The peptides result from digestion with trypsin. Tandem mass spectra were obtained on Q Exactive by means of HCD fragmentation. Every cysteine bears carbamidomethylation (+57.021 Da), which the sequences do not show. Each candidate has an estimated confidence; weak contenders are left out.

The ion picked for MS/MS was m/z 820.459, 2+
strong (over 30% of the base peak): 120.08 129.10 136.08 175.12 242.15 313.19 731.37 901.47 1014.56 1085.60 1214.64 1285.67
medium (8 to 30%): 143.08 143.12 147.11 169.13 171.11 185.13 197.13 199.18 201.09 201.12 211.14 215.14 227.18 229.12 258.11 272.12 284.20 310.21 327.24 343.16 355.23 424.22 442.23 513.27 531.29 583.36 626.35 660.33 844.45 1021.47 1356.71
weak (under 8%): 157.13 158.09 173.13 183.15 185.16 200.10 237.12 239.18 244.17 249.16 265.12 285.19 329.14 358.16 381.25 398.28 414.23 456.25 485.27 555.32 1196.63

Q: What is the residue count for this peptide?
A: 17 residues in total.

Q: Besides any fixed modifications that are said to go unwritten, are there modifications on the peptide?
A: Yes. On the peptide: deamidation on Q6.

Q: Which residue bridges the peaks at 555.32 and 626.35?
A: The observed gap, 71.03, agrees with the residue mass of alanine (A), 71.04.

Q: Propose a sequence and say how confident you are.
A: IGIAAQ[+0.9840]ALGIAEGALDR - 99%

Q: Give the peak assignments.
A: [(143.08, "internal AA"), (143.12, "a2"), (157.13, "internal IA-28"), (158.09, "y1-17"), (171.11, "b2"), (175.12, "y1"), (185.13, "internal IA"), (201.09, "internal AQ[+0.9840]"), (201.12, "internal LD-28"), (229.12, "internal LD"), (242.15, "internal GIA"), (258.11, "internal AEG"), (272.12, "internal AAQ[+0.9840]"), (284.20, "b3"), (313.19, "internal GIAA"), (327.24, "a4"), (329.14, "internal AEGA"), (343.16, "internal AAQ[+0.9840]A"), (355.23, "b4"), (531.29, "y5"), (555.32, "b6"), (626.35, "b7"), (660.33, "y6"), (731.37, "y7"), (844.45, "y8"), (901.47, "y9"), (1014.56, "y10"), (1085.60, "y11"), (1196.63, "y12-18"), (1214.64, "y12"), (1285.67, "y13"), (1356.71, "y14")]

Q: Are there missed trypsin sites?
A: The peptide contains none.